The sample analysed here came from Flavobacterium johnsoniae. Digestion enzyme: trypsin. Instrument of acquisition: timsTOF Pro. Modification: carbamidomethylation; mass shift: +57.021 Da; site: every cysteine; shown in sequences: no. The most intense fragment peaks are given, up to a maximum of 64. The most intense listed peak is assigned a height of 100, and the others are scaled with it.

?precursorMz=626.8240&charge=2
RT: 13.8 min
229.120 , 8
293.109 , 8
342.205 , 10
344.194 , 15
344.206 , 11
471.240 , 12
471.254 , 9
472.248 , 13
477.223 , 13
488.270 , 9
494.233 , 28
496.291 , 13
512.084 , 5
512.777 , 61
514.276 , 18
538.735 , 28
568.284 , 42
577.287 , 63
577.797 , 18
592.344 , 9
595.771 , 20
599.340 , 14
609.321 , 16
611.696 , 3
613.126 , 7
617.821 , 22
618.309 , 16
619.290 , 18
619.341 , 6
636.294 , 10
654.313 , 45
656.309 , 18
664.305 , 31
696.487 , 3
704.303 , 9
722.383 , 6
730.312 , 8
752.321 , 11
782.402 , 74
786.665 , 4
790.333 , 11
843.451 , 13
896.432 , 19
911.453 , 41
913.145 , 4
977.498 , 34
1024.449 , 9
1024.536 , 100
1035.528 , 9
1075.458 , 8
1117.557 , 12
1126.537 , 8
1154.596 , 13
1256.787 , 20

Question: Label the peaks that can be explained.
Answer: y5 at 654.313; y6 +K at 782.402; y7 +E at 911.453; y8 +L at 1024.536; y8++ at 512.777; y9++ +E at 577.287; b2 +VE at 229.120; b3 +L at 342.205; b4 +E at 471.240; b5 +K at 599.340; b8 +NTY at 977.498; y5-H2O at 636.294; y9-H2O++ at 568.284; parent-H2O++ at 617.821; parent-NH3++ at 618.309; int KNT at 344.194

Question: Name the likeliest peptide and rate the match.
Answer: VELEKNTYEK
Probability: 0.99
Alternatives: none in contention

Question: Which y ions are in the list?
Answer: y5, y6, y7, y8 and y9.

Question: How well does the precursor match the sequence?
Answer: -1.0 ppm, based on a calculated m/z of 626.8246.

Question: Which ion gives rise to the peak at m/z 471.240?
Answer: The peak at m/z 471.240 comes from b4, that is, the first 4 residues (VELE), charge 1+.